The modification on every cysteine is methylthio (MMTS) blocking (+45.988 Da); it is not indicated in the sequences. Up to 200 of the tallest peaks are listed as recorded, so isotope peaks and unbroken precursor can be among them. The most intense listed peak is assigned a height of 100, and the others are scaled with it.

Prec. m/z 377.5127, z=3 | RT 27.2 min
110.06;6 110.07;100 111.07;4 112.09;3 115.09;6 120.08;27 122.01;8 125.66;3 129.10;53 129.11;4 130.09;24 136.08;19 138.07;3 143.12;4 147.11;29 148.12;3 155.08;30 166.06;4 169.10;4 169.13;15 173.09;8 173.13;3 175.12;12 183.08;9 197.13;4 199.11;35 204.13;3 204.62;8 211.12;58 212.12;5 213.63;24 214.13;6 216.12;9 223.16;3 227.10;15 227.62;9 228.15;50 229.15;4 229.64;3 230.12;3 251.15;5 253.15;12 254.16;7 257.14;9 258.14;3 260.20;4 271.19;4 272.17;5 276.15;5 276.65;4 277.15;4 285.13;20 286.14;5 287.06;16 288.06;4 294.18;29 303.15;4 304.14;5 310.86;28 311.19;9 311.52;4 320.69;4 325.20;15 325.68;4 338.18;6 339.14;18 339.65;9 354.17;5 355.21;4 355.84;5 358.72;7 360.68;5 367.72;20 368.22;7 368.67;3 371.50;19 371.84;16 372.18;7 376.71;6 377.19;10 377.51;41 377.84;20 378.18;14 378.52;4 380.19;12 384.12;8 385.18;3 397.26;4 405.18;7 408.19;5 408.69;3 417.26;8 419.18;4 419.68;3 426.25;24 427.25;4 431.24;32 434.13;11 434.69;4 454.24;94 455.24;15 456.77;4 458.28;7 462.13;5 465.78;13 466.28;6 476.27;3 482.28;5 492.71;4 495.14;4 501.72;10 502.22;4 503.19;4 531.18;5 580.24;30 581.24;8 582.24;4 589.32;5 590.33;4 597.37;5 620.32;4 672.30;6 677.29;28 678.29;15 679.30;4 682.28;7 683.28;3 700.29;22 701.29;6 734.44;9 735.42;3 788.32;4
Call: ARPEPCHFK - firm, 99%
Modifications: only the fixed ones
Chemical formula: C49H75N15O12S2
Explained intensity: 67%
Bond coverage: 7 of 8
Protein: Plasma kallikrein (Klkb1, P14272)
Location: 287-295
Taxon: Rattus norvegicus
Residues the ladder does not order: A1-R2
Assignments:
mz,ion
110.07,imm. H
111.07,imm. H M+1
112.09,imm. R-NH3
120.08,imm. F
129.10,y1-H2O
129.11,imm. R
130.09,y1-NH3
147.11,y1
148.12,y1 M+1
199.11,int PE-CO
211.12,b2-NH3
212.12,b2-NH3 M+1
216.12,y3^2
227.10,int PE
227.62,b4^2
228.15,b2
229.15,b2 M+1
254.16,int RP
257.14,int HF-CO
258.14,int HF-CO M+1
276.15,b5^2
276.65,b5^2 M+1
285.13,int HF
286.14,int HF M+1
287.06,int CH
288.06,int CH M+1
294.18,y2
325.20,b3
339.14,y5^2
371.50,precursor-H2O^3
371.84,precursor-H2O^3 M+1
372.18,precursor-H2O^3 M+2
377.51,precursor^3
377.84,precursor^3 M+1
378.18,precursor^3 M+2
378.52,precursor^3 M+3
384.12,int PCH
419.18,b7^2
419.68,b7^2 M+1
426.25,a4
427.25,a4 M+1
431.24,y3
434.13,int CHF
454.24,b4
455.24,b4 M+1
492.71,b8^2
531.18,int PCHF
580.24,y4
581.24,y4 M+1
582.24,y4 M+2
672.30,a6
677.29,y5
678.29,y5 M+1
682.28,b6-H2O
683.28,b6-H2O M+1
700.29,b6
701.29,b6 M+1
788.32,y6-H2O

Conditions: Taxonomy: Rattus norvegicus. Liver powder solubilised in 1% SDS, reduced with TCEP, alkylated with MMTS, SP4 cleanup, Lys-C/trypsin digestion, C18 desalting; 50 cm C18 nanoLC, 120 min gradient, Orbitrap Exploris 480 DDA with FAIMS (-40/-60 V). Sample details: strain: BXH6 recombinant inbred; material: liver; genotype: Tuft1 nonsense mutant. Protein digestion was performed with trypsin. Recorded with HCD fragmentation (instrument: Orbitrap Exploris 480).